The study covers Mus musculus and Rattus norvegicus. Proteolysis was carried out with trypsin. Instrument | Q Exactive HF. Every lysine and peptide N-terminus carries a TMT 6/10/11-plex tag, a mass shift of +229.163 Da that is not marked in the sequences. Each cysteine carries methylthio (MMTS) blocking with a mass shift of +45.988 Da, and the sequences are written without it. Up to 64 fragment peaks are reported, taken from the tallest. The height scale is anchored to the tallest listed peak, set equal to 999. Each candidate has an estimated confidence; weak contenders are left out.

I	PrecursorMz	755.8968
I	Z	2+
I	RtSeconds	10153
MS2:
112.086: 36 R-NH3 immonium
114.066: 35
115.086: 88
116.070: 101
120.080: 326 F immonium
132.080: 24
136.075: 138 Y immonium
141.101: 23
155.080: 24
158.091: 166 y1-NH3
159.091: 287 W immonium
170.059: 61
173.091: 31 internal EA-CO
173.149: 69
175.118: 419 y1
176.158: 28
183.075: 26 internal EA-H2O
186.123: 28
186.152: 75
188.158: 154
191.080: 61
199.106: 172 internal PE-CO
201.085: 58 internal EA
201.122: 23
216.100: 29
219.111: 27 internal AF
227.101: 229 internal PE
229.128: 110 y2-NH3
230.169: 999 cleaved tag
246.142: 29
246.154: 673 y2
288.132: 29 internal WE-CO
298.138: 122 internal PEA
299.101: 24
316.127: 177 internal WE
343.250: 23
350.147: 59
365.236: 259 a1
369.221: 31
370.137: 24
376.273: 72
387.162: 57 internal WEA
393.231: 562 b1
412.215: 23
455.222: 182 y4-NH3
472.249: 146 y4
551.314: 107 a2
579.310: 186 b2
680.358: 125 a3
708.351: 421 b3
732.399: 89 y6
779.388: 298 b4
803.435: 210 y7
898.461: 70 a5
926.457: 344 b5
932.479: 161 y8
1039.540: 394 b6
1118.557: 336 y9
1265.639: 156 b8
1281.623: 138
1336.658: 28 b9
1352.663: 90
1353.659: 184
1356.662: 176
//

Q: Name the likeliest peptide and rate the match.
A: YWEAFLPEAR (near certain)

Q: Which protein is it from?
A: Sorting nexin-1 (Snx1, Q99N27, Rattus norvegicus), residues 510 to 519.

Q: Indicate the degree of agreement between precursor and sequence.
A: The calculated m/z comes out at 755.8982, for an error of -1.9 ppm.